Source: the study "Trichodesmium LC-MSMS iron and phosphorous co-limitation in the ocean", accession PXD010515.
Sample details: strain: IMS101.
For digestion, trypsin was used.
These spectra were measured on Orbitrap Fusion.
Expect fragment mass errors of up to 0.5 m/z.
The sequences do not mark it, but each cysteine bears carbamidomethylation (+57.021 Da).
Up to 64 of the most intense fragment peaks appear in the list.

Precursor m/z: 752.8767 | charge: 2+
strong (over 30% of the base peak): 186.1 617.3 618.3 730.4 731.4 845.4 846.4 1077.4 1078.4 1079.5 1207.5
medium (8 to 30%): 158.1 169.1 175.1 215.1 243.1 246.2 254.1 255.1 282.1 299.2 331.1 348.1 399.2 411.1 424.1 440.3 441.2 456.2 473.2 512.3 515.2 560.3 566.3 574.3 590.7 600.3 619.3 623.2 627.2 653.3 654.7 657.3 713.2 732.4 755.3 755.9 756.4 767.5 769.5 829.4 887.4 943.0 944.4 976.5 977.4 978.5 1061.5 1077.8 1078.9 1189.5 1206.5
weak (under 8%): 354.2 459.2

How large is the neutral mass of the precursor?
A neutral mass of 1503.739 Da follows from (m/z − 1.00728) × 2.

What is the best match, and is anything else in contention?
ANLETMDIGSLNAR (firm)

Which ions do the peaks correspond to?
  158.1 a2 or y1-NH3
  169.1 b2-NH3
  175.1 y1
  186.1 b2
  246.2 y2
  282.1 b3-NH3
  299.2 b3
  411.1 b4-NH3
  456.2 y4-NH3
  473.2 y4
  512.3 b5-NH3
  560.3 y5
  600.3 y6-NH3
  617.3 y6
  618.3 y6+i
  730.4 y7
  731.4 y7+i
  845.4 y8
  846.4 y8+i
  976.5 y9
  977.4 y9+i
  1077.4 y10
  1206.5 y11

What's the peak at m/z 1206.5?
m/z 1206.5 is y11: the last 11 residues (ETMDIGSLNAR), charge 1+.

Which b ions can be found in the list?
b2 and b3.

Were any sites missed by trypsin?
Zero.

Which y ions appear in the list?
y1, y2, y4, y5, y6, y7, y8, y9, y10 and y11.